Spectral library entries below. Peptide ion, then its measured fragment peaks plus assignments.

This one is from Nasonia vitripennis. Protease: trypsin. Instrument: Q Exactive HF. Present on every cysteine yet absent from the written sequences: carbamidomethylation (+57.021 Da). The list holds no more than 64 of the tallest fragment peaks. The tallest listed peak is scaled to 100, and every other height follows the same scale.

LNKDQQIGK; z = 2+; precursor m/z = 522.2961
84.045	3	imm(Q-NH3)
84.081	35	imm(K-NH3)
86.097	99	imm(L/I)
91.058	4	?
102.055	4	?
110.071	5	?
129.102	100	y1-H2O
130.086	14	y1-NH3
141.101	4	?
147.113	22	y1
149.045	5	?
167.055	15	?
175.119	5	?
183.112	21	?
186.124	20	y2-H2O
200.140	11	a2
202.084	7	?
204.134	70	y2
211.108	13	b2-NH3
226.119	21	?
226.155	5	?
228.135	24	b2
243.145	5	int NK
244.166	9	?
284.049	3	?
299.062	17	?
300.063	25	?
301.059	28	?
317.218	16	y3
346.978	4	?
361.026	4	?
362.025	4	?
372.152	5	int DQQ
373.209	12	?
400.219	4	y7-NH3++
408.731	44	y7++
413.727	5	?
415.038	4	?
417.035	3	?
418.035	9	?
418.993	8	?
422.742	4	?
439.723	3	?
445.272	4	y4
457.243	12	y8-NH3++
465.754	67	y8++
471.248	12	b4
505.275	9	?
513.782	32	prec-NH3++
514.774	4	?
556.308	5	y5-NH3
573.338	15	y5
613.337	5	?
688.364	50	y6
710.358	4	b6-NH3
727.377	14	b6
799.395	9	?
803.430	4	?
816.454	42	y7
840.470	4	b7
844.480	5	?
930.504	11	y8
941.469	12	?
942.489	3	?
Confidence in the match: very strong

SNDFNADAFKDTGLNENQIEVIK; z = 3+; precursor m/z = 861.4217
185.056	12	b2-NH3
185.129	20	?
186.087	8	int NA
202.082	56	b2
230.076	9	int ND
235.107	10	?
254.150	48	int TGL-H2O
260.197	31	y2
272.160	28	int TGL
300.082	26	b3-NH3
317.109	100	b3
325.222	11	?
353.220	19	?
359.265	19	y3
377.143	11	int NDF
401.146	10	?
419.155	21	?
436.181	13	a4
448.179	10	int DFNA
464.176	10	b4
488.307	31	y4
561.192	15	b5-NH3
601.391	23	y5
632.227	9	b6-NH3
649.258	11	b6
654.285	10	?
675.818	30	?
729.444	12	y6
762.344	8	?
800.932	17	y14++
818.277	6	?
843.493	37	y7
874.469	16	y15++
874.958	13	?
909.988	17	y16++
910.445	11	?
959.469	10	?
967.500	32	y17++
972.530	30	y8
973.521	11	?
1003.013	26	y18++
1011.457	15	?
1040.590	13	?
1051.522	14	y19-NH3++
1060.035	33	y19++
1069.541	10	y9-NH3
1086.578	63	y9
1097.535	10	?
1124.535	12	?
1125.055	9	y20-NH3++
1125.536	14	?
1133.560	26	y20++
1182.577	9	y21-NH3++
1183.051	7	?
1191.084	16	y21++
1191.579	27	y21++ isotope
1253.583	9	?
1256.686	24	y11
1350.635	97	?
1357.732	18	y12
1358.718	13	?
1472.753	30	y13
1473.781	17	?
1600.841	6	y14
Confidence in the match: very strong

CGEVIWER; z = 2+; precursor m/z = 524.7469
74.060	6	?
84.045	7	imm(E-H2O)
84.081	26	?
86.097	84	imm(L/I)
87.056	7	?
101.071	6	?
102.056	9	imm(E)
104.053	9	?
110.071	15	?
120.081	27	?
127.051	12	?
128.058	4	?
129.102	65	?
130.086	9	?
133.043	37	a1
136.075	35	?
145.097	8	?
147.113	19	?
157.133	5	?
169.133	7	?
173.092	6	?
173.128	100	?
175.119	31	y1
185.165	14	?
187.143	9	?
190.063	6	a2
197.128	5	?
201.033	3	?
201.123	21	?
215.138	8	?
217.137	8	?
218.059	20	b2
229.117	3	?
232.075	5	?
258.144	3	?
276.158	6	?
299.172	5	?
303.211	5	?
304.160	7	y2
324.143	5	?
330.075	3	?
346.117	6	?
347.101	36	b3
389.238	6	?
416.736	4	?
424.221	3	?
428.259	5	?
431.210	9	?
446.167	6	b4
459.199	7	?
490.241	26	y3
513.313	6	?
515.739	9	prec-H2O++
603.325	33	y4
616.360	7	?
687.402	11	?
699.884	5	?
702.394	25	y5
724.357	7	?
805.408	5	?
831.435	14	y6
832.428	5	?
847.434	32	?
888.453	12	y7
Confidence in the match: very strong

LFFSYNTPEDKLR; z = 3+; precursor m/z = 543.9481
120.081	100	imm(F)
129.102	33	?
130.086	6	?
136.075	44	imm(Y)
143.118	6	?
147.112	15	?
157.133	5	?
159.091	8	?
169.133	3	?
175.119	12	y1
183.149	14	?
185.165	28	?
187.144	20	?
197.128	6	?
199.180	6	?
201.124	5	?
207.112	7	int FS-CO
213.159	12	?
215.139	23	?
216.097	6	int NT
223.107	9	?
233.164	47	a2
234.144	5	?
235.108	10	int FS
244.163	9	?
261.157	13	b2
267.148	7	?
272.171	5	?
278.113	5	int YN
288.204	6	y2
326.170	8	?
329.148	39	?
362.206	5	?
379.213	5	y6++
381.212	8	?
416.297	6	y3
484.289	9	?
531.322	10	y4
568.289	7	y9++
577.333	13	?
586.294	6	?
597.368	7	?
611.806	10	y10++
624.297	8	?
630.375	5	?
648.371	8	?
660.391	5	?
676.333	6	y11-H2O++
676.828	6	y11-NH3++
685.337	14	y11++
686.332	5	?
687.399	6	?
688.371	7	?
692.339	5	?
735.330	5	?
757.419	52	y6
759.381	3	?
762.392	10	?
858.467	16	y7
876.481	13	?
955.476	5	y8-NH3
972.508	16	y8
1135.564	6	y9
1222.604	5	y10
Confidence in the match: very strong

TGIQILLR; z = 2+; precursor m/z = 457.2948
69.070	1	?
70.066	5	?
72.081	16	?
74.061	5	a1
84.045	4	imm(Q-NH3)
84.081	5	?
86.097	100	imm(L/I)
101.071	9	imm(Q)
102.055	1	?
110.071	4	?
120.081	35	?
129.102	10	?
130.086	3	?
131.081	2	a2
136.075	9	?
143.118	4	?
147.112	6	?
157.134	1	?
159.076	4	b2
171.113	2	?
175.119	8	y1
183.113	1	?
185.164	2	?
187.143	4	?
199.180	6	?
201.123	6	?
211.145	1	?
215.139	2	?
219.149	2	?
227.176	2	?
228.135	2	?
229.118	2	?
233.164	20	?
242.149	5	?
246.181	3	?
249.160	3	?
260.196	2	?
261.159	4	?
272.159	2	b3
277.155	2	?
283.145	2	?
288.202	3	y2
311.140	2	?
312.711	3	?
341.217	1	?
356.228	3	?
357.218	2	?
374.238	3	?
401.286	5	y3
405.211	4	?
460.252	1	?
470.334	3	?
487.324	3	?
488.326	4	?
506.272	1	?
514.371	9	y4
606.333	2	?
625.401	3	y5-NH3
642.429	14	y5
650.386	4	?
651.389	12	?
686.414	1	?
798.455	2	?
799.472	2	?
Confidence in the match: very strong

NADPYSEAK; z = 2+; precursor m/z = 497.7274
70.066	17	imm(P)
72.081	17	?
74.061	3	?
84.045	9	imm(E-H2O)
84.081	61	imm(K-NH3)
86.097	58	?
87.056	25	a1
88.040	41	imm(D)
101.107	3	imm(K)
102.055	9	imm(E)
110.071	12	?
112.087	3	?
113.071	7	?
115.050	6	?
120.081	7	?
129.102	100	y1-H2O
129.113	4	?
130.086	17	y1-NH3
136.076	29	imm(Y)
141.066	24	?
147.113	36	y1
157.133	83	?
158.092	91	a2
159.076	3	?
169.061	26	b2-NH3
175.119	18	?
185.128	32	?
186.087	97	b2
200.139	11	y2-H2O
217.082	3	int SE
218.149	18	y2
227.101	6	?
233.128	9	int PY-CO
235.143	6	?
242.077	8	?
261.124	5	int PY
266.076	3	?
267.060	10	?
278.152	20	?
284.086	12	b3-NH3
301.114	18	b3
345.225	17	?
347.673	29	y6++
397.216	7	?
404.712	7	?
434.224	19	y4
445.696	12	?
462.736	8	?
477.197	9	int PYSE
478.766	5	?
487.770	14	?
503.214	6	?
520.239	9	?
548.236	3	int PYSEA
597.289	11	y5
609.283	7	?
636.346	6	?
649.285	14	?
682.338	11	?
694.340	92	y6
808.421	14	?
809.371	29	y7
811.383	20	?
890.385	10	?
Confidence in the match: very strong